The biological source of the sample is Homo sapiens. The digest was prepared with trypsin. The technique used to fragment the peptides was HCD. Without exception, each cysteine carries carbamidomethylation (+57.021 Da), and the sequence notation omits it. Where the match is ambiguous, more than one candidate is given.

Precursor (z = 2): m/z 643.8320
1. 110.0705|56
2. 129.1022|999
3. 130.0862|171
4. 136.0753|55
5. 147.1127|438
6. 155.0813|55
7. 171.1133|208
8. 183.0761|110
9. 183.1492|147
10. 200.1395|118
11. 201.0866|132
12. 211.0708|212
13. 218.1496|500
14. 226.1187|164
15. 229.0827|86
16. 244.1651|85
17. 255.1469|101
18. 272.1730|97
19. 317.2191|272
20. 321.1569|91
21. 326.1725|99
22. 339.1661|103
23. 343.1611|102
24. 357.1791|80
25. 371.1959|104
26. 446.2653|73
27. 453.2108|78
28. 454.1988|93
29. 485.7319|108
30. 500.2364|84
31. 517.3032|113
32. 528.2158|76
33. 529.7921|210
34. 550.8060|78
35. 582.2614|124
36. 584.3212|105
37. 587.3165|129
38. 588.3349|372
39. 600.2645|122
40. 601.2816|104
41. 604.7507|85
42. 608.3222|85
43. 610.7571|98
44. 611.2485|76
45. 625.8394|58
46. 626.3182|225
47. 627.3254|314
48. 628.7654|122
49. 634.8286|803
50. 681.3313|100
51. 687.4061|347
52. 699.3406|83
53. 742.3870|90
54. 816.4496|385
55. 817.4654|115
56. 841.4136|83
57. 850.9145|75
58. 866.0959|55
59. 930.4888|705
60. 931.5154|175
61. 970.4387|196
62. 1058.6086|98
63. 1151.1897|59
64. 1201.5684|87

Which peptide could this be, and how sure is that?
(ac)-ADKNEVAAEVAK [very high]

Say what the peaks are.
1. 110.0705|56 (?)
2. 129.1022|999 (y(1)-H2O)
3. 130.0862|171 (y(1)-NH3)
4. 136.0753|55 (?)
5. 147.1127|438 (y(1))
6. 155.0813|55 (?)
7. 171.1133|208 (VA internal)
8. 183.0761|110 (?)
9. 183.1492|147 (?)
10. 200.1395|118 (y(2)-H2O)
11. 201.0866|132 (a(2))
12. 211.0708|212 (b(2)-H2O)
13. 218.1496|500 (y(2))
14. 226.1187|164 (?)
15. 229.0827|86 (b(2))
16. 244.1651|85 (?)
17. 255.1469|101 (?)
18. 272.1730|97 (?)
19. 317.2191|272 (y(3))
20. 321.1569|91 (?)
21. 326.1725|99 (?)
22. 339.1661|103 (b(3)-H2O)
23. 343.1611|102 (NEV internal)
24. 357.1791|80 (b(3))
25. 371.1959|104 (EVAA internal)
26. 446.2653|73 (y(4))
27. 453.2108|78 (b(4)-H2O)
28. 454.1988|93 (b(4)-NH3)
29. 485.7319|108 (b(9)++)
30. 500.2364|84 (?)
31. 517.3032|113 (y(5))
32. 528.2158|76 (?)
33. 529.7921|210 (y(10)++)
34. 550.8060|78 (?)
35. 582.2614|124 (b(5)-H2O)
36. 584.3212|105 (?)
37. 587.3165|129 (y(11)++)
38. 588.3349|372 (y(6))
39. 600.2645|122 (b(5))
40. 601.2816|104 (?)
41. 604.7507|85 (?)
42. 608.3222|85 (?)
43. 610.7571|98 (?)
44. 611.2485|76 (?)
45. 625.8394|58 (?)
46. 626.3182|225 (?)
47. 627.3254|314 (?)
48. 628.7654|122 (?)
49. 634.8286|803 (p-H2O++)
50. 681.3313|100 (b(6)-H2O)
51. 687.4061|347 (y(7))
52. 699.3406|83 (b(6))
53. 742.3870|90 (?)
54. 816.4496|385 (y(8))
55. 817.4654|115 (?)
56. 841.4136|83 (b(8))
57. 850.9145|75 (?)
58. 866.0959|55 (?)
59. 930.4888|705 (y(9))
60. 931.5154|175 (?)
61. 970.4387|196 (b(9))
62. 1058.6086|98 (?)
63. 1151.1897|59 (?)
64. 1201.5684|87 (?)

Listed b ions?
b2, b3, b5, b6, b8 and b9.

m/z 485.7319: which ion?
It is b(9)++ at m/z 485.7319: the first 9 residues (ADKNEVAAE), charge 2+.